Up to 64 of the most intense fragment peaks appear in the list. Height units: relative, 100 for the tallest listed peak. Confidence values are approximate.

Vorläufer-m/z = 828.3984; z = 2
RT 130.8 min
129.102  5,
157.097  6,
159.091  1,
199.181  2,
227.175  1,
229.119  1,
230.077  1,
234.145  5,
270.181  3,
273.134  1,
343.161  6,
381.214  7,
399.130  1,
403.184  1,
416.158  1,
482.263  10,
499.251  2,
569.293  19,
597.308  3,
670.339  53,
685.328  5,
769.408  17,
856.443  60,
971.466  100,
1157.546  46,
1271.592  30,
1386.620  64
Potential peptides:
1) (+43.01)-LLDNWDSVTSTFSK, fair, 75%
Precursor neutral mass: 1654.782 Da
Peak labels:
129.10: a1
157.10: b1
159.09: imm(W)
229.12: internal-LD
230.08: internal-DN
234.15: y2
270.18: b2
343.16: internal-LDN
381.21: y3
403.18: internal-DSVT
416.16: internal-DNW
482.26: y4
499.25: b4
569.29: y5
670.34: y6
685.33: b5
769.41: y7
856.44: y8
971.47: y9
1157.55: y10
1271.59: y11
1386.62: y12

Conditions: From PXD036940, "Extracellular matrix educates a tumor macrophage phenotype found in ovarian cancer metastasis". The biological material was derived from Homo sapiens. The study asks whether the tumor extracellular matrix directly educates tumor-associated macrophage phenotypes in ovarian cancer omental metastasis. Patient metastatic tissues were decellularized, and their ECM composition was profiled by ECM-focused proteomics; these profiles were grouped into ECM composition groups and related to disease score and immune cell counts. Monocytes were then cultured on the decellularized tissues. Decellularized tissue sections; ECM enriched, solubilized in 8 M urea, reduced, alkylated, Lys-C and trypsin digested; label-free nanoUPLC-MS/MS (Orbitrap), Mascot search. Cleaved with trypsin. The measurements were made on Q Exactive.